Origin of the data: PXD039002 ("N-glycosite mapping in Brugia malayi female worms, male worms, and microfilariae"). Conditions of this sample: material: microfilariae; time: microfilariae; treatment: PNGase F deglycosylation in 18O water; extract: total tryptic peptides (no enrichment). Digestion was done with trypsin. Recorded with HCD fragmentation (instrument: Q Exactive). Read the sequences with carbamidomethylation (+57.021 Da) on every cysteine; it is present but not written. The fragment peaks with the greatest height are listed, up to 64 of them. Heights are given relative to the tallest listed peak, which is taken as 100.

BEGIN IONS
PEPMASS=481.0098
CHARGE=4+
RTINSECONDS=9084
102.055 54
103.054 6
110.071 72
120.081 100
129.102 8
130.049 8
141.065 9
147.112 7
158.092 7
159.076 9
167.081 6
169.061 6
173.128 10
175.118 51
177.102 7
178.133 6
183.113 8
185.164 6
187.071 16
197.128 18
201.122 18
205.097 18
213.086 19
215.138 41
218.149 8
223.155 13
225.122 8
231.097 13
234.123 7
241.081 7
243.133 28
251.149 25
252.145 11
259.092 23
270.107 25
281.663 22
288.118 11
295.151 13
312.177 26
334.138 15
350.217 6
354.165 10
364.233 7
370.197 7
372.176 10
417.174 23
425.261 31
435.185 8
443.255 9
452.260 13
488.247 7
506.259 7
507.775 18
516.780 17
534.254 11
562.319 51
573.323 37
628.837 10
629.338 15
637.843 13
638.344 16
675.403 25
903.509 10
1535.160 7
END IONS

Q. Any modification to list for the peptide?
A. No reportable modification.

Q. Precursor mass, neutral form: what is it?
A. 1920.010 Da, obtained as 4 × (m/z − 1.00728).

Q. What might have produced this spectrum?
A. FGETVLELEEVLHIHR
Posterior probability: 0.99

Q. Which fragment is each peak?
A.
175.118 → y1
312.177 → y2
425.261 → y3
562.319 → y4
281.663 → y4++
675.403 → y5
903.509 → y7
452.260 → y7++
516.780 → y8++
573.323 → y9++
637.843 → y10++
205.097 → b2
334.138 → b3
435.185 → b4
534.254 → b5
158.092 → y1-NH3
295.151 → y2-NH3
443.255 → y7-H2O++
507.775 → y8-H2O++
628.837 → y10-H2O++
417.174 → b4-H2O
177.102 → a2
506.259 → a5
159.076 → int(GE-CO)
169.061 → int(GE-H2O)
173.128 → int(TV-CO)
183.113 → int(TV-H2O)
187.071 → int(GE)
201.122 → int(TV)
213.086 → int(ET-H2O)
215.138 → int(LE-CO)
223.155 → int(LH-CO)
225.122 → int(LE-H2O)
231.097 → int(ET)
241.081 → int(EE-H2O)
243.133 → int(LE)
251.149 → int(LH)
259.092 → int(EE)
270.107 → int(GET-H2O)
288.118 → int(GET)
350.217 → int(VLH)
354.165 → int(ELE-H2O)
364.233 → int(LHI)
372.176 → int(ELE)
102.055 → immonium E
110.071 → immonium H
120.081 → immonium F
629.338 → y10-H2O++ M+1
638.344 → y10++ M+1

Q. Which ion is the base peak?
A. m/z 120.081 is labelled immonium F, which refers to the immonium ion of phenylalanine.

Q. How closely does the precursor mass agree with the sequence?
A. The m/z should be 481.0099 in theory, so the error is -0.2 ppm.

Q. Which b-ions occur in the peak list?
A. b2, b3, b4 and b5.